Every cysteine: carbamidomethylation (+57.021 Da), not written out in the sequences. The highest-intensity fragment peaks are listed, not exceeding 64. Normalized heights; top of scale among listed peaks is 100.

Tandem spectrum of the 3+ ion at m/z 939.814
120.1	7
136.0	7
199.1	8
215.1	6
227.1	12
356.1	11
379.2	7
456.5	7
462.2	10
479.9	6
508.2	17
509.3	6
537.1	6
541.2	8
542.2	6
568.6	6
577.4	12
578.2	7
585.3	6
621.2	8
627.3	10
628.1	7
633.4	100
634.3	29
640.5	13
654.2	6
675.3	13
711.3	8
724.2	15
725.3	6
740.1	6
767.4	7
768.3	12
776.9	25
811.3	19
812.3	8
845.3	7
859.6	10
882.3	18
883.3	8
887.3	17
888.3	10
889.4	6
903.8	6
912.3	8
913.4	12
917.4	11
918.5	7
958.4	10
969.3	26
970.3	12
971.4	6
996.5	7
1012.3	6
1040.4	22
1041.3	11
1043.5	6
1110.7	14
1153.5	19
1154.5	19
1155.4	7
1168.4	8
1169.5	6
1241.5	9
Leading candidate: ISDNADDLGGITVLPAPPLAPDQPSTSR (prob. 60%); else other (prob. 40%)
Neutral mass: 2816.420 Da
Ions assigned: 633.4 (y12++), 675.3 (y6), 776.9 (b16++), 887.3 (y8), 888.3 (y8 isotope), 958.4 (y9 or b10), 1043.5 (a11), 1154.5 (b12-H2O), 1155.4 (b12-H2O isotope)

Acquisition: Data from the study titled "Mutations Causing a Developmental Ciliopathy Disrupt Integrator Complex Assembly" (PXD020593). The study covers Drosophila melanogaster and Homo sapiens. Proteins were subjected to digestion with trypsin. The instrument used was Orbitrap Fusion. Low-resolution MS/MS; allow 0.5 m/z on fragment masses.